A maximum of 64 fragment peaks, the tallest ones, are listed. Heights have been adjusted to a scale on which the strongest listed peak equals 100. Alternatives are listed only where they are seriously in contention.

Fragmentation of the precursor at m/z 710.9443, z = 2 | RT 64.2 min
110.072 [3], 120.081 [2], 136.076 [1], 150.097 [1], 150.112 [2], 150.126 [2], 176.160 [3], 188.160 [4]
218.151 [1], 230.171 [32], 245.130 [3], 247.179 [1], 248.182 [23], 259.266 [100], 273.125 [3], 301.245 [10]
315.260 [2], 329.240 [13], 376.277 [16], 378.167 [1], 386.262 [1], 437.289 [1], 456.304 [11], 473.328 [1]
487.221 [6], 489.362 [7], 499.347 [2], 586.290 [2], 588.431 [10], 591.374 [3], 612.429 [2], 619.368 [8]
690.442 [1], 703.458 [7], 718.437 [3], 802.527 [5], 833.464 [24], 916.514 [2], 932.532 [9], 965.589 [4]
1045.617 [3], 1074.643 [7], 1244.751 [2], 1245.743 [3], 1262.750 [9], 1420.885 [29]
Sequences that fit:
- (+229.16)-FIDLDVIK(+229.16) (90%)
Modifications: a TMT 6/10/11-plex tag on the N-terminus and a TMT 6/10/11-plex tag on K8; Precursor mass error: -0.2 ppm; Backbone bonds with an ion: 4 of 7; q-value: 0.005; From protein: Pentapeptide containing protein (Bsb_23, B7U5A0); Residues: 381-388; Precursor neutral mass: 1419.874 Da; Order not shown by the fragments: F1-L4
Matched peaks: 376.277 [y_1], 489.362 [y_2], 588.431 [y_3], 703.458 [y_4], 718.437 [b_4], 833.464 [b_5], 932.532 [b_6], 1045.617 [b_7], 690.442 [a_4], 1420.885 [prec], 120.081 [Imm-F], 230.171 [cleaved tag]

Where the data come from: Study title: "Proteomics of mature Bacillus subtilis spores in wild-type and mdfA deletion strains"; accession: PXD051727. Species sampled: Bacillus subtilis PY79. The sample: strain: PY79; material: mature spores; extract: high pH reversed-phase peptide fraction; fraction: 8. Digestion protease: trypsin. Acquisition was done on Orbitrap Fusion.